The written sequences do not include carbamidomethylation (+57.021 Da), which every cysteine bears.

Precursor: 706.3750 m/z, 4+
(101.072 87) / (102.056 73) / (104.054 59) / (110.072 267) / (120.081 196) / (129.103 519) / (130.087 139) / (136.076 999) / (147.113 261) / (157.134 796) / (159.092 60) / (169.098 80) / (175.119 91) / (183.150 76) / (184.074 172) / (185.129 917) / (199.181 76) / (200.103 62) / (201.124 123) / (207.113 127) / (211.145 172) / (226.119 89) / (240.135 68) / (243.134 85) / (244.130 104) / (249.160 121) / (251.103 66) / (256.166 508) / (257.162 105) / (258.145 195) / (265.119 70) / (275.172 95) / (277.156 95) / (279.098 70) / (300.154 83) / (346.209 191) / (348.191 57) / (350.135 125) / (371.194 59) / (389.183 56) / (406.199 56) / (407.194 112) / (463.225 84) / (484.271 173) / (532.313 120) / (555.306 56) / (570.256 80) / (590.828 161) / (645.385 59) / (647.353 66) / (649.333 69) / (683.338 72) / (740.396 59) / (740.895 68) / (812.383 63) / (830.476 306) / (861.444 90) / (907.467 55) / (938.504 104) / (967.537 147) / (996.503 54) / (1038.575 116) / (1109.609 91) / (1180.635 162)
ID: LAALYDKYLEYADIAAAHGQLSVAQK 0.99
Modified residues: none
Chemical formula: C129H200N32O39
Theoretical neutral mass: 2821.4650 Da
Matched intensity: 80%
Bond coverage: 14 of 25
Taxon: Neurospora crassa
Measured neutral mass: 2821.471 Da
Peaks accounted for:
  101.072 imm. Q
  102.056 imm. E
  110.072 imm. H
  129.103 y1-H2O
  130.087 y1-NH3
  136.076 imm. Y
  147.113 y1
  157.134 a2
  185.129 b2
  200.103 internal AQ
  201.124 internal LS
  243.134 internal LE
  244.130 internal DK
  249.160 internal LY-CO
  251.103 internal YD-CO
  256.166 b3
  257.162 y2-H2O
  258.145 y2-NH3
  275.172 y2
  277.156 internal LY
  279.098 internal YD
  300.154 internal ADI
  346.209 y3
  348.191 internal ALY
  350.135 internal YAD
  371.194 internal ADIA
  406.199 internal YLE
  407.194 internal YDK
  484.271 y9^2
  532.313 b5
  555.306 y11^2
  570.256 internal YDKY
  590.828 y12^2
  740.396 y15^2
  740.895 y15^2+i
  830.476 y8
  938.504 b8
  967.537 y9
  1038.575 y10
  1109.609 y11
  1180.635 b10

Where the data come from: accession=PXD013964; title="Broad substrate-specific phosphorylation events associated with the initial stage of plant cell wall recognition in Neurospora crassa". The specimen is from Neurospora crassa. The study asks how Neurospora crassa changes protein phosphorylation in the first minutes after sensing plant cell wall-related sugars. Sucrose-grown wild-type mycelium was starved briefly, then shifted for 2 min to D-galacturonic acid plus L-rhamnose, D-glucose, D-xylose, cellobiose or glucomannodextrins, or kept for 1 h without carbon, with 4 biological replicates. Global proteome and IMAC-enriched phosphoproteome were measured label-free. The sample: strain: FGSC 2489; genotype: wild type; medium: Vogel's salts, pre-grown on 2% sucrose; treatment: D-xylose; dose: 2 mM; time: 2 minute. Digested with trypsin. Spectra from Q Exactive.